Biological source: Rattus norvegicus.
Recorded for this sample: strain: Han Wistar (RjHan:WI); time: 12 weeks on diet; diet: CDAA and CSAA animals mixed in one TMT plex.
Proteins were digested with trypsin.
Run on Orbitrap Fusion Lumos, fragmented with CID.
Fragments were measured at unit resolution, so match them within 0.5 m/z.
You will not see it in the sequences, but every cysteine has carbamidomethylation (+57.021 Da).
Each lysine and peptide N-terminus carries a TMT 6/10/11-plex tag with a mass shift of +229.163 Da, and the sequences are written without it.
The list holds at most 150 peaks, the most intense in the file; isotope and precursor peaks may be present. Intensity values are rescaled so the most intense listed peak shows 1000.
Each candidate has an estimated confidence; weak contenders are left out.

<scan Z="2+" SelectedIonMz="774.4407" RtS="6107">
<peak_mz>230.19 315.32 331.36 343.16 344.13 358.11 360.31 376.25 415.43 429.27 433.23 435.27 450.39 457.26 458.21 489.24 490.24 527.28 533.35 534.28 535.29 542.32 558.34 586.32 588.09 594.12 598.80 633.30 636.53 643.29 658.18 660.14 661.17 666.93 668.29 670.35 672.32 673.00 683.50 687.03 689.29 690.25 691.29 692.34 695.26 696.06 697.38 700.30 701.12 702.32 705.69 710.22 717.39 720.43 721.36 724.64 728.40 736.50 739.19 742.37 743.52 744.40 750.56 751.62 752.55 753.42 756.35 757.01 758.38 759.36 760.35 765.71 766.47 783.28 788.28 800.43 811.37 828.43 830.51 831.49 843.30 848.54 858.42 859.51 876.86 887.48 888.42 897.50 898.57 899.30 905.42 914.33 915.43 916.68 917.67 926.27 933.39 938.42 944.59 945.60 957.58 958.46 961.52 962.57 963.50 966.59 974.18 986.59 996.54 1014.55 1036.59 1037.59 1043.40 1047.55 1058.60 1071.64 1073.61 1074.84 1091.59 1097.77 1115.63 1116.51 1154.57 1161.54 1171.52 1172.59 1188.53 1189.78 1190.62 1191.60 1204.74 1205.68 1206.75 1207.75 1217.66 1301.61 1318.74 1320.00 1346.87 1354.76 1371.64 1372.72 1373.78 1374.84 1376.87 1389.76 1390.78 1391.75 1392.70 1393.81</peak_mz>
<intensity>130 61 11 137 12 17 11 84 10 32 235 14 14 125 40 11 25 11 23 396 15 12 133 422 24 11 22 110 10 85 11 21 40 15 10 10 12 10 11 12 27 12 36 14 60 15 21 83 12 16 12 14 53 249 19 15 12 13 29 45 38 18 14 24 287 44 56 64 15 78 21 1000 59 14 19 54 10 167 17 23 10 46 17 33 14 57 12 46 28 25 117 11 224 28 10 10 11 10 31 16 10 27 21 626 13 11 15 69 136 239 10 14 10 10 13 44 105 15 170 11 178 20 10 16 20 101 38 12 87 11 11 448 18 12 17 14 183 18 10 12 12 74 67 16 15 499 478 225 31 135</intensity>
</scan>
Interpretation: LNEGGQSVTGK, 99%
Mods: only the fixed ones
Molecular formula: C60[13C]8H116N16[15N]2O22
Monoisotopic mass: 1546.8721 Da
Matched intensity: 60%
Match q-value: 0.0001
Species: Rattus norvegicus
Termini: one end was not made by the enzyme
Order taken from the database: none
Marked peaks: 376.25 y(1), 433.23 y(2), 534.28 y(3), 633.30 y(4), 720.43 y(5), 848.54 y(6), 905.42 y(7), 962.57 y(8), 1091.59 y(9), 1205.68 y(10), 343.16 b(1), 457.26 b(2), 586.32 b(3), 643.29 b(4), 700.30 b(5), 828.43 b(6), 915.43 b(7), 1014.55 b(8), 1115.63 b(9), 1172.59 b(10), 831.49 y(6)-NH3, 944.59 y(8)-H2O, 1073.61 y(9)-H2O, 1188.53 y(10)-NH3, 897.50 b(7)-H2O, 996.54 b(8)-H2O, 315.32 a(1), 429.27 a(2), 558.34 a(3), 800.43 a(6), 986.59 a(8), 765.71 precursor-H2O++, 458.21 b(2) isotope, 535.29 y(3) isotope, 701.12 b(5) isotope, 721.36 y(5) isotope, 945.60 y(8)-H2O isotope, 963.50 y(8) isotope, 1116.51 b(9) isotope, 1206.75 y(10) isotope